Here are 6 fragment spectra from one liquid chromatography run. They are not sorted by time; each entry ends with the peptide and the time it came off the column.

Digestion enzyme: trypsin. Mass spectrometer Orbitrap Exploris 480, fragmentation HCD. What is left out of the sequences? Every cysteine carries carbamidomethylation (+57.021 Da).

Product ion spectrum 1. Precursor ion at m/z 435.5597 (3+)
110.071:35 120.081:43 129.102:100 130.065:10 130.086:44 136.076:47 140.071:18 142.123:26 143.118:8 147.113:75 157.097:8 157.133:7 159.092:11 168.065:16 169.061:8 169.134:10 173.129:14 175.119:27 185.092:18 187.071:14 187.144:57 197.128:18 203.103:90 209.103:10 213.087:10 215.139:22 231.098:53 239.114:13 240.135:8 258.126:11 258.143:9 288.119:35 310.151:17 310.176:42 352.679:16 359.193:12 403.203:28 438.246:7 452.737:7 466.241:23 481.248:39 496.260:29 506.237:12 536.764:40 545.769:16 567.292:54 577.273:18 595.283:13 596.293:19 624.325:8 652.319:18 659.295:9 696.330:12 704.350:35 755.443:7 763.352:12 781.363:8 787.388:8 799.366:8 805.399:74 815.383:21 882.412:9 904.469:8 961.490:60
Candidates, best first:
* ITEGVTHAWYK (99%)
Annotated peaks:
| m/z | ion |
|---|---|
| 147.113 | y1 |
| 310.176 | y2 |
| 496.260 | y3 |
| 567.292 | y4 |
| 704.350 | y5 |
| 352.679 | y5++ |
| 805.399 | y6 |
| 403.203 | y6++ |
| 904.469 | y7 |
| 452.737 | y7++ |
| 961.490 | y8 |
| 481.248 | y8++ |
| 545.769 | y9++ |
| 596.293 | y10++ |
| 215.139 | b2 |
| 129.102 | y1-H2O |
| 130.086 | y1-NH3 |
| 787.388 | y6-H2O |
| 536.764 | y9-H2O++ |
| 197.128 | b2-H2O |
| 187.144 | a2 |
| 157.097 | GV internal |
| 169.061 | EG-H2O internal |
| 187.071 | EG internal |
| 203.103 | TE-CO internal |
| 209.103 | HA internal |
| 213.087 | TE-H2O internal |
| 231.098 | TE internal |
| 239.114 | TH internal |
| 240.135 | GVT-H2O internal |
| 258.126 | AW internal |
| 258.143 | GVT internal |
| 288.119 | TEG internal |
| 310.151 | THA internal |
| 110.071 | immonium H |
| 136.076 | immonium Y |
| 159.092 | immonium W |
tR = 48.2 min

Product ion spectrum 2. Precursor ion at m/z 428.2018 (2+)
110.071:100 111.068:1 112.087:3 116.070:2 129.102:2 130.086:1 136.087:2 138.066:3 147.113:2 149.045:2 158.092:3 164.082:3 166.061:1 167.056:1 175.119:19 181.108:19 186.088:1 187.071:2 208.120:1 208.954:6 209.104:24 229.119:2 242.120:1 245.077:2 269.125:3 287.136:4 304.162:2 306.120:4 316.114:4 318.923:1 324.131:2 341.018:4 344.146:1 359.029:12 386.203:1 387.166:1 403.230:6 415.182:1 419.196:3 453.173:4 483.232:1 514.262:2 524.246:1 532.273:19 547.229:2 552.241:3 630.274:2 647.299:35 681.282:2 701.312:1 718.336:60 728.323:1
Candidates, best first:
* HADEVER (99%)
Annotated peaks:
| m/z | ion |
|---|---|
| 175.119 | y1 |
| 304.162 | y2 |
| 403.230 | y3 |
| 532.273 | y4 |
| 647.299 | y5 |
| 718.336 | y6 |
| 209.104 | b2 |
| 324.131 | b3 |
| 453.173 | b4 |
| 552.241 | b5 |
| 681.282 | b6 |
| 158.092 | y1-NH3 |
| 287.136 | y2-NH3 |
| 386.203 | y3-NH3 |
| 514.262 | y4-H2O |
| 630.274 | y5-NH3 |
| 701.312 | y6-NH3 |
| 306.120 | b3-H2O |
| 181.108 | a2 |
| 524.246 | a5 |
| 419.196 | prec-H2O++ |
| 187.071 | AD internal |
| 229.119 | EV internal |
| 245.077 | DE internal |
| 316.114 | ADE internal |
| 344.146 | DEV internal |
| 415.182 | ADEV internal |
| 110.071 | immonium H |
| 112.087 | immonium R-NH3 |
tR = 25.6 min

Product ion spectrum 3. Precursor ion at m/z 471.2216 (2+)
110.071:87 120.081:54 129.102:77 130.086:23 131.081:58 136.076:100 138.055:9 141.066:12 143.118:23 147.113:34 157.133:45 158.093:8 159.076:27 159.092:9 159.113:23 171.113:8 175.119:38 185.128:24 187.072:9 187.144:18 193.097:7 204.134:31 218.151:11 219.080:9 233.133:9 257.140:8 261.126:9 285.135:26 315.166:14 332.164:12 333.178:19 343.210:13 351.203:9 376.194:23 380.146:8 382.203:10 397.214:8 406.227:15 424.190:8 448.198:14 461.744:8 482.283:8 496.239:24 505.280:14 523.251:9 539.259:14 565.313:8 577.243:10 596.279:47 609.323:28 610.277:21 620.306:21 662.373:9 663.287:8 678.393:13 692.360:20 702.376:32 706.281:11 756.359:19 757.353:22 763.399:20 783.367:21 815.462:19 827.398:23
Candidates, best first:
* SAYDTWAK (99%)
Annotated peaks:
| m/z | ion |
|---|---|
| 147.113 | y1 |
| 218.151 | y2 |
| 505.280 | y4 |
| 620.306 | y5 |
| 783.367 | y6 |
| 159.076 | b2 |
| 129.102 | y1-H2O |
| 130.086 | y1-NH3 |
| 141.066 | b2-H2O |
| 706.281 | b6-H2O |
| 131.081 | a2 |
| 380.146 | YDT internal |
| 136.076 | immonium Y |
| 159.092 | immonium W |
Further peaks fit a co-eluting peptide: YFHEEIGYNSR/3 at m/z 472.22, with y1 175.119, y3 376.194, b3 448.198, y4 539.259, b4 577.243, y5 596.279
tR = 46.6 min

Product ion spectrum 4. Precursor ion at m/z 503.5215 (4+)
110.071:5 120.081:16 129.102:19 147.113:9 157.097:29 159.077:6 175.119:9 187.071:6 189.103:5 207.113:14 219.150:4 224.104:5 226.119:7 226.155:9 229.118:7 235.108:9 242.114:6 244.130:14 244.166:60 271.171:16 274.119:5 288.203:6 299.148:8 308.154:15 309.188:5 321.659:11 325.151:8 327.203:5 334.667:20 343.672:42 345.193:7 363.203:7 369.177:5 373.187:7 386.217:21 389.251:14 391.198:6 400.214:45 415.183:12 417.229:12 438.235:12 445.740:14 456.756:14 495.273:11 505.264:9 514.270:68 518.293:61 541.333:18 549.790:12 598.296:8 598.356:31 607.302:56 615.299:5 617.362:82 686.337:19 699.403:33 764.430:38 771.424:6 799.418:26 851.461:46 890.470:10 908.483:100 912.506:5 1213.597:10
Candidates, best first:
* RGYHTAILDADVTGPSIPK (99%)
Annotated peaks:
| m/z | ion |
|---|---|
| 147.113 | y1 |
| 244.166 | y2 |
| 541.333 | y5 |
| 271.171 | y5++ |
| 598.356 | y6 |
| 699.403 | y7 |
| 189.103 | b3++ |
| 615.299 | b5 |
| 308.154 | b5++ |
| 686.337 | b6 |
| 343.672 | b6++ |
| 799.418 | b7 |
| 400.214 | b7++ |
| 912.506 | b8 |
| 456.756 | b8++ |
| 514.270 | b9++ |
| 549.790 | b10++ |
| 1213.597 | b11 |
| 607.302 | b11++ |
| 129.102 | y1-H2O |
| 226.155 | y2-H2O |
| 890.470 | y17-H2O++ |
| 299.148 | b5-H2O++ |
| 334.667 | b6-H2O++ |
| 505.264 | b9-H2O++ |
| 598.296 | b11-H2O++ |
| 771.424 | a7 |
| 159.077 | TG internal |
| 187.071 | DA internal |
| 224.104 | GPS-H2O internal |
| 229.118 | LD internal |
| 242.114 | GPS internal |
| 415.183 | LDAD internal |
| 110.071 | immonium H |
Further peaks fit a co-eluting peptide: VGSFVETLR/2 at m/z 504.28, with b2 157.097, y1 175.119, b3 244.130, y2 288.203, y3 389.251, b4 391.198, y4 518.293, y5 617.362, y6 764.430, y7 851.461, y8 908.483
tR = 54.9 min

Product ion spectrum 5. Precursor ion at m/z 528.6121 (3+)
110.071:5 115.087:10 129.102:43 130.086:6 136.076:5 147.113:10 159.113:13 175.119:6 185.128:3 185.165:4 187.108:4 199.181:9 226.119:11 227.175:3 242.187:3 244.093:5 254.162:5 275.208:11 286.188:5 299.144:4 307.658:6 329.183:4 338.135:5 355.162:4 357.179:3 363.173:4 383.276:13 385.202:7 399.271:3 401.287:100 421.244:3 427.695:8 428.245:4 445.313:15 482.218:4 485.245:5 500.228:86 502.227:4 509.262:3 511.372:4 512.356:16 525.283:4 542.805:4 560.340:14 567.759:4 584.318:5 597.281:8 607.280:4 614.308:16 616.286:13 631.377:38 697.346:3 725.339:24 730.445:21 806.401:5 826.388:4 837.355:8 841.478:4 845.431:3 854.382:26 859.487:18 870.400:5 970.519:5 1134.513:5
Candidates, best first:
* RPMDPQEVADGLKK (99%)
Annotated peaks:
| m/z | ion |
|---|---|
| 147.113 | y1 |
| 275.208 | y2 |
| 445.313 | y4 |
| 560.340 | y5 |
| 631.377 | y6 |
| 730.445 | y7 |
| 859.487 | y8 |
| 542.805 | y10++ |
| 254.162 | b2 |
| 385.202 | b3 |
| 500.228 | b4 |
| 597.281 | b5 |
| 299.144 | b5++ |
| 725.339 | b6 |
| 363.173 | b6++ |
| 854.382 | b7 |
| 427.695 | b7++ |
| 129.102 | y1-H2O |
| 130.086 | y1-NH3 |
| 841.478 | y8-H2O |
| 421.244 | y8-H2O++ |
| 970.519 | y9-NH3 |
| 482.218 | b4-H2O |
| 837.355 | b7-NH3 |
| 697.346 | a6 |
| 826.388 | a7 |
| 226.119 | PQ internal |
| 242.187 | LK internal |
| 244.093 | ADG internal |
| 355.162 | PQE internal |
| 357.179 | QEV internal |
tR = 47.4 min

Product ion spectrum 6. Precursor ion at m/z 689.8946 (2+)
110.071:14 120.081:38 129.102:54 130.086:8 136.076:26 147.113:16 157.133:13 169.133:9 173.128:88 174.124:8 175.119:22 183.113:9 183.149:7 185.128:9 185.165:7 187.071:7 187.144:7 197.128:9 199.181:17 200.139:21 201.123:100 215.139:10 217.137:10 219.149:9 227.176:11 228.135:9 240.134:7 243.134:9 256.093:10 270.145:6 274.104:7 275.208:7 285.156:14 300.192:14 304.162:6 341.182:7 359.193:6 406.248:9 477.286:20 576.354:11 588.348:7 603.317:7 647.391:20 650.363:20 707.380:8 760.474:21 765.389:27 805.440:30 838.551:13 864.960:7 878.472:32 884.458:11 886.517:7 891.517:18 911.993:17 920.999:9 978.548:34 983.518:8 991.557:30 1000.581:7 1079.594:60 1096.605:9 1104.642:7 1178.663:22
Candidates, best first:
* SLVTSMLAVAMKK (99%)
Annotated peaks:
| m/z | ion |
|---|---|
| 147.113 | y1 |
| 275.208 | y2 |
| 406.248 | y3 |
| 477.286 | y4 |
| 576.354 | y5 |
| 647.391 | y6 |
| 760.474 | y7 |
| 891.517 | y8 |
| 978.548 | y9 |
| 1079.594 | y10 |
| 1178.663 | y11 |
| 201.123 | b2 |
| 300.192 | b3 |
| 129.102 | y1-H2O |
| 130.086 | y1-NH3 |
| 183.113 | b2-H2O |
| 173.128 | a2 |
| 157.133 | LA-CO internal |
| 185.128 | LA internal |
tR = 68.6 min